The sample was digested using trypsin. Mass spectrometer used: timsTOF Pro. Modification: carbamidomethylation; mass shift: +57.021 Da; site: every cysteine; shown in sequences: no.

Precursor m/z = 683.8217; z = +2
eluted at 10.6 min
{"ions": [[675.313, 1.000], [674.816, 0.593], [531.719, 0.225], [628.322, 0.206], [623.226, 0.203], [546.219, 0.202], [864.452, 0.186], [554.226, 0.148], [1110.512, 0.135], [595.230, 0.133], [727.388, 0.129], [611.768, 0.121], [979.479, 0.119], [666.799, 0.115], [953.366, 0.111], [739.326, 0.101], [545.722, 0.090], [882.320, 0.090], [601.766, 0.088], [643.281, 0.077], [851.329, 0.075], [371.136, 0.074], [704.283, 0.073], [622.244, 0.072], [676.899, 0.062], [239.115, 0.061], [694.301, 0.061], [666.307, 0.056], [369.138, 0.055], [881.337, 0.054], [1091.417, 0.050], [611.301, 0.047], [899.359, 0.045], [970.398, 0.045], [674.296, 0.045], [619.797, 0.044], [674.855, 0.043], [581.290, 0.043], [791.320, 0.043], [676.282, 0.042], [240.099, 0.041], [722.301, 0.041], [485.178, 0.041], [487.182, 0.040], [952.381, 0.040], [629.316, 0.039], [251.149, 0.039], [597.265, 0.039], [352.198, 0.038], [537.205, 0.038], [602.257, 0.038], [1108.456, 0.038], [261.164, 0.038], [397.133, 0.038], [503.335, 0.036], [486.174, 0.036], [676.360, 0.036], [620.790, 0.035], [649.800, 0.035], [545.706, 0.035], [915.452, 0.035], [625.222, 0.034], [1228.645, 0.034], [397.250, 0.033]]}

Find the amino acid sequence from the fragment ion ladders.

The 2+ precursor ion, m/z 683.8217, has neutral mass 1365.629 Da.

y series from the C-terminal end, starting value H2O + H+ (19.018):
y? 397.250: +378.232 = unidentified residues
y? 628.322: +231.072 = a gap that could be A + C(+57.02)
y? 727.388: +99.066 = V
y? 864.452: +137.064 = H
y? 979.479: +115.027 = D
y? 1110.512: +131.033 = M
From the final y ion to the whole peptide (MH+): 256.12 = possibly Q + Q

Reading from the N-terminal end, the b series starts at a proton (1.007):
b? 739.326: +738.319 = unidentified residues
b? 899.359: +160.033 = C(+57.02)
b? 970.398: +71.039 = A
Subtracting water and the last b ion from MH+: 378.23 = unidentified residues

Result: (256.12 Da)MDHVCA(378.232 Da), incomplete where a mass is shown.

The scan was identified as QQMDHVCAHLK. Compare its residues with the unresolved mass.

256.12: QQ, 256.117 by calculation
378.232: HLK, 378.238 by calculation
Whole peptide: calculated 1365.628 Da, measured 1365.629.

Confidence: 0.99
What each peak is: 239.115 b2-H2O+, 240.099 b2-NH3+, 251.149 internal HL, 371.136 b3-NH3+, 397.250 y3+, 485.178 b4-H2O+, 486.174 b4-NH3+, 545.706 b9-NH3++, 554.226 b9++, 601.766 b10-H2O++, 602.257 b10-NH3++, 611.301 y5-NH3+, 619.797 y10++, 622.244 b5-H2O+, 623.226 b5-NH3+, 628.322 y5+, 674.816 p-H2O++, 675.313 p-NH3++, 722.301 b6-NH3+, 727.388 y6+, 739.326 b6+, 864.452 y7+, 881.337 b7-H2O+, 882.320 b7-NH3+, 899.359 b7+, 952.381 b8-H2O+, 953.366 b8-NH3+, 970.398 b8+, 979.479 y8+, 1110.512 y9+